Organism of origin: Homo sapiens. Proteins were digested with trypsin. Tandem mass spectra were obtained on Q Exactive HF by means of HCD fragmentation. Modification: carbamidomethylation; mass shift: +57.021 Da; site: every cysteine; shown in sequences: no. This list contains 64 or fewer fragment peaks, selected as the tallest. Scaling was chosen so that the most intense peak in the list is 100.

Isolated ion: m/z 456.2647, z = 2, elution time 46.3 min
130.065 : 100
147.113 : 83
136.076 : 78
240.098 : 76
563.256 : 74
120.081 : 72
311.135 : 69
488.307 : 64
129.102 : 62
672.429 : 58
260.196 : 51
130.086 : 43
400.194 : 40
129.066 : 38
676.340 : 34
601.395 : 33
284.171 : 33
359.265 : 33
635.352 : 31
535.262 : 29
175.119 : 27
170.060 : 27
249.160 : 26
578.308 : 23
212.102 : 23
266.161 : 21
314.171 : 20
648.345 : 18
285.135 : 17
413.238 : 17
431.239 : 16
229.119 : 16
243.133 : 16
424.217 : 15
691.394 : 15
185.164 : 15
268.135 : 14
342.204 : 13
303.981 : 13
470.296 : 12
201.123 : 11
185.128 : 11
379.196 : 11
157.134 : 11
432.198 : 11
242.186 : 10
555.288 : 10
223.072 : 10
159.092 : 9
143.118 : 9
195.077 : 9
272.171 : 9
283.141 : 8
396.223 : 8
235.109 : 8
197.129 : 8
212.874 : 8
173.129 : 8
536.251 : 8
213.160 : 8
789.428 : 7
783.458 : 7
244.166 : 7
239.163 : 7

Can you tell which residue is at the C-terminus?
It is lysine (K).

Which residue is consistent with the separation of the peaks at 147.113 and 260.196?
Taking the difference yields 113.083, in agreement with leucine or isoleucine (L/I), residue mass 113.084.

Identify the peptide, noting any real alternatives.
[Gln->pyro-Glu]-QQALEVIK
Estimated confidence: confident, 99%

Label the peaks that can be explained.
129.10 (y1-H2O), 130.09 (y1-NH3), 147.11 (y1), 212.10 (a2), 223.07 (b2-NH3), 240.10 (b2), 242.19 (y2-H2O), 260.20 (y2), 283.14 (a3), 311.14 (b3), 314.17 (internal ALE), 342.20 (internal LEV), 359.27 (y3), 396.22 (a4), 413.24 (internal ALEV), 424.22 (b4), 470.30 (y4-H2O), 488.31 (y4), 601.40 (y5), 672.43 (y6), 783.46 (y7-NH3)

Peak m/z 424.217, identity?
m/z 424.217 is assigned as b4, that is, the first 4 residues (QQAL), charge 1+.